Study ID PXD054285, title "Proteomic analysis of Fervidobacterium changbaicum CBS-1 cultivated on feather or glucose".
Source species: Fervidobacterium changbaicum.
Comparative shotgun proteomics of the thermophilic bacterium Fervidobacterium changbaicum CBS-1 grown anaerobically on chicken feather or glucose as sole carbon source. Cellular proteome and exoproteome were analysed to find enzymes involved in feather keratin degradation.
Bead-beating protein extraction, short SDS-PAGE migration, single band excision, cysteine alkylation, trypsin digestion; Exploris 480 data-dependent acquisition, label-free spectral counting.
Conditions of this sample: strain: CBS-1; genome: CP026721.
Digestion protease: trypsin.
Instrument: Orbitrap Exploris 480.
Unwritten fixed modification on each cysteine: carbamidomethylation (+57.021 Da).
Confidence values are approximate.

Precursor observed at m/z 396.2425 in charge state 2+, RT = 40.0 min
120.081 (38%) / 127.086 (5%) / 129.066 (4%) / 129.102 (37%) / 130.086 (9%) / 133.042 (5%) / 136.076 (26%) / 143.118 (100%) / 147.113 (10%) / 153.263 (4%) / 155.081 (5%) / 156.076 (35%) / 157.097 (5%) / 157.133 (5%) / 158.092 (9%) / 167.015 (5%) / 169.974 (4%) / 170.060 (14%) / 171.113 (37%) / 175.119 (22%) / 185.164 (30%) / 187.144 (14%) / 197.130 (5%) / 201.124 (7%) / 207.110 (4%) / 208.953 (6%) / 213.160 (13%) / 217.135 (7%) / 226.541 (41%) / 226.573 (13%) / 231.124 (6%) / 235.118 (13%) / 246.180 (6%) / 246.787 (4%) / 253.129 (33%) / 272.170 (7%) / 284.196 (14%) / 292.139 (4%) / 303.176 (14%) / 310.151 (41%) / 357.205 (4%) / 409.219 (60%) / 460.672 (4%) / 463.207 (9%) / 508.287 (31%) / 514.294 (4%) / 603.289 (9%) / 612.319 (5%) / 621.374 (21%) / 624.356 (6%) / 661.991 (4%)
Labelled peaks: 127.086 internal-GP-CO | 129.102 internal-VG-CO | 143.118 a2 | 155.081 internal-GP | 156.076 y1 | 157.097 internal-VG | 171.113 b2 | 185.164 internal-VI-CO | 213.160 internal-VI | 235.118 y2-H2O | 253.129 y2 | 284.196 b3 | 292.139 y3-H2O | 310.151 y3 | 409.219 y4 | 508.287 y5 | 621.374 y6
Peptide: AVIVVGPH [0.99]
Formula: C37H62N10O9
Precursor mass error: +0.4 ppm
Bonds covered: 6 of 7
Source protein: DNA-directed RNA polymerase subunit beta' (rpoC, A0ABX5QT54)
Organism: Fervidobacterium changbaicum